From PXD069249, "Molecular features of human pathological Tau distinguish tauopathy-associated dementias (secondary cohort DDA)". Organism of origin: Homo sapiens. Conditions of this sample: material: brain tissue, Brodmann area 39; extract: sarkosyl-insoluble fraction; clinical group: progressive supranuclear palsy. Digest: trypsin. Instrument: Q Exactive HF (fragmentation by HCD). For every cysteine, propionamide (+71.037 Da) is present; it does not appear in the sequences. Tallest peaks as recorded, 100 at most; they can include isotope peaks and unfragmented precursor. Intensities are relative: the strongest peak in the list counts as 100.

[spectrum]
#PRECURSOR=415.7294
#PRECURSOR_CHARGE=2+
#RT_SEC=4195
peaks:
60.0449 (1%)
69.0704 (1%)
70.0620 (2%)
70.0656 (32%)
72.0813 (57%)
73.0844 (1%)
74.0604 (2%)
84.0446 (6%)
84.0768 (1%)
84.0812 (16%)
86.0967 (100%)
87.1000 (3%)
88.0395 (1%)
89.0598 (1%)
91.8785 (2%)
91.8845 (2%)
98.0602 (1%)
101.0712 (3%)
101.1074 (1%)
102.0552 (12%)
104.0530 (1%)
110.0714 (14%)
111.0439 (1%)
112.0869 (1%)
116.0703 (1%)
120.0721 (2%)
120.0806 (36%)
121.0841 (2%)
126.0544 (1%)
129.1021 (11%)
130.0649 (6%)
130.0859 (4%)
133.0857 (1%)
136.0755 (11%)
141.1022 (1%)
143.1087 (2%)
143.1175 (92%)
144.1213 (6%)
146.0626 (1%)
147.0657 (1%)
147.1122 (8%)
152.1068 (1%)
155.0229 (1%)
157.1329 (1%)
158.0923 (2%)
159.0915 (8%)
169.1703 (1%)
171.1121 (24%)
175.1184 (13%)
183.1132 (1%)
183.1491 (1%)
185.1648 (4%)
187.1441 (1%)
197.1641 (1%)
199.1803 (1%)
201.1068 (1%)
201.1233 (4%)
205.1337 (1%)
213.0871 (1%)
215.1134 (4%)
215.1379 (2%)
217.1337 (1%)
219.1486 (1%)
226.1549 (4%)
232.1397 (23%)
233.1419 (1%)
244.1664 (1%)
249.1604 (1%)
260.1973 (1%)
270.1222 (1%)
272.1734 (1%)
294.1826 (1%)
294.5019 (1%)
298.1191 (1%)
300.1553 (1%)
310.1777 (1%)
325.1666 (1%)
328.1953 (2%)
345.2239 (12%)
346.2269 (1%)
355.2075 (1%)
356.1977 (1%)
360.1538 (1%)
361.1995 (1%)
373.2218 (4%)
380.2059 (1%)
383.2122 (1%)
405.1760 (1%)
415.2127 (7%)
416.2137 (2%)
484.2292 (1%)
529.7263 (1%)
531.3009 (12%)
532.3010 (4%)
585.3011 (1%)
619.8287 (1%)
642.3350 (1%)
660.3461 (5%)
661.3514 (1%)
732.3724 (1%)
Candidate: GLEWLGR - about even, 50% or GLEWIGR - about even, 50%
These differ only by I and L, which have the same mass.
Precursor neutral mass: 829.444 Da
Fragment ions under the best match: 84.0446 is immonium E-H2O; 86.0967 is immonium L/I; 87.1000 is immonium L/I isotope; 102.0552 is immonium E; 112.0869 is immonium R-NH3; 143.1175 is a2; 144.1213 is a2 isotope; 158.0923 is y1-NH3; 159.0915 is immonium W; 171.1121 is b2; 175.1184 is y1; 215.1134 is y2-NH3; 232.1397 is y2; 233.1419 is y2 isotope; 300.1553 is b3; 328.1953 is y3-NH3; 345.2239 is y3; 346.2269 is y3 isotope; 531.3009 is y4; 532.3010 is y4 isotope; 642.3350 is y5-H2O; 660.3461 is y5; 661.3514 is y5 isotope